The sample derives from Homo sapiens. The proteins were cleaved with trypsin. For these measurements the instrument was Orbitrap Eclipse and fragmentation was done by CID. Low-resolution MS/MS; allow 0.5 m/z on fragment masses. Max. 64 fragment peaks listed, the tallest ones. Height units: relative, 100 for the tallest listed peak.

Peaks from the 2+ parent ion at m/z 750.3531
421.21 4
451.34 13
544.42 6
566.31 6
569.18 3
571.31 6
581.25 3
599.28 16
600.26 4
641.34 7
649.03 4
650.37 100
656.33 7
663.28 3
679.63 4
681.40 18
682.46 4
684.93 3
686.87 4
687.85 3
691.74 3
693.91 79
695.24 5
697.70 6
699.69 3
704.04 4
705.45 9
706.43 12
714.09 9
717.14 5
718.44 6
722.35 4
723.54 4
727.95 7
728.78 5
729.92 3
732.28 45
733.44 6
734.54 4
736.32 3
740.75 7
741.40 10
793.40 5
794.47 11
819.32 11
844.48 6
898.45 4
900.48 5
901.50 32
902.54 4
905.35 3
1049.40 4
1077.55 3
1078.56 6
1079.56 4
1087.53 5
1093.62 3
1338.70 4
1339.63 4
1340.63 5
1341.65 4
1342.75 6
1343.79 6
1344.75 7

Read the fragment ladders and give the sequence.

Precursor m/z 750.3531 at 2+ works out to 1498.692 Da neutral mass.

The y series is read from the C-terminus and starts from water plus a proton (19.018):
y1 451.34: +432.32 = K(+304.21)
y2 566.31: +114.97 = D
y3 681.40: +115.09 = D
y4 844.48: +163.08 = Y
y5 901.50: +57.02 = G
y6 1087.53: +186.03 = W
The last y ion falls 412.17 short of MH+, which corresponds to an open gap

b ladder as read from the N-terminus, with a proton (1.007) as the base:
b? 599.28: +598.27 = an open gap
b? 656.33: +57.05 = G
b? 819.32: +162.99 = Y
b? 1049.40: +230.08 = a gap that fits D + D, or E + T, or M + V (order open)
Mass difference, last b ion to MH+ minus H2O: 432.29 = K(+304.21)

These steps get as far as [412.17 Da]WGYDDK(+304.21), leaving the gaps open.

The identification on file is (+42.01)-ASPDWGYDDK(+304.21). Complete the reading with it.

- (+42.01)-ASPD: calculated 412.159, observed 412.17
Calculated mass 1498.690 Da; observed 1498.692 Da.

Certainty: 0.99
Assignments: 451.34 = y1; 566.31 = y2; 571.31 = a5; 581.25 = b5-H2O; 599.28 = b5; 600.26 = b5 iso1; 650.37 = y8++; 656.33 = b6; 681.40 = y3; 682.46 = y3 iso1; 693.91 = y9++; 741.40 = precursor-H2O++; 819.32 = b7; 844.48 = y4; 901.50 = y5; 902.54 = y5 iso1; 1049.40 = b9; 1087.53 = y6